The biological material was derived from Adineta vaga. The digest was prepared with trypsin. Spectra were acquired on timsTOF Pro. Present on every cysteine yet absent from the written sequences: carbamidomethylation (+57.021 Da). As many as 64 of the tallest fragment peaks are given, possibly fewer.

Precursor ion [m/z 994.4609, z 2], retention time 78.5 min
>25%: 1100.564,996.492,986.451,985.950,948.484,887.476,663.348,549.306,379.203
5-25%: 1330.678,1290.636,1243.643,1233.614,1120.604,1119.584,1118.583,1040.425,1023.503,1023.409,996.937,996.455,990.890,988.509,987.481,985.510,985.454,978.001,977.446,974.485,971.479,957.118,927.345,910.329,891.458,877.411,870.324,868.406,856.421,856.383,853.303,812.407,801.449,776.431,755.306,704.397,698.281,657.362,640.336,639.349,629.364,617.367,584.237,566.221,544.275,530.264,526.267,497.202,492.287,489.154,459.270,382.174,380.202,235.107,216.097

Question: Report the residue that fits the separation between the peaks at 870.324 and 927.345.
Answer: The match is glycine (G): gap 57.021, residue mass 57.021.

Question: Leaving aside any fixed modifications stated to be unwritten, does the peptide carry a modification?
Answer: No.

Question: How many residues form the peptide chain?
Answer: Residue count: 19.

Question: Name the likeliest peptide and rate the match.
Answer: SFFDSNGDGIGDINGITMK
Estimated confidence: 99%
Competing matches: n/a

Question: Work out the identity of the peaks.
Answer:
379.203: y_3
492.287: y_4
549.306: y_5
663.348: y_6
776.431: y_7
891.458: y_8
948.484: y_9
1118.583: y_11
1233.614: y_12
1290.636: y_13
877.411: y_17++
235.107: b_2
382.174: b_3
497.202: b_4
584.237: b_5
698.281: b_6
755.306: b_7
870.324: b_8
927.345: b_9
1040.425: b_10
1100.564: y_11-H2O
868.406: y_17-H2O++
566.221: b_5-H2O
853.303: b_8-NH3
910.329: b_9-NH3
1023.409: b_10-NH3
985.454: precursor-H2O++
985.950: precursor-NH3++
986.451: precursor-NH3++ iso1
1119.584: y_11 iso1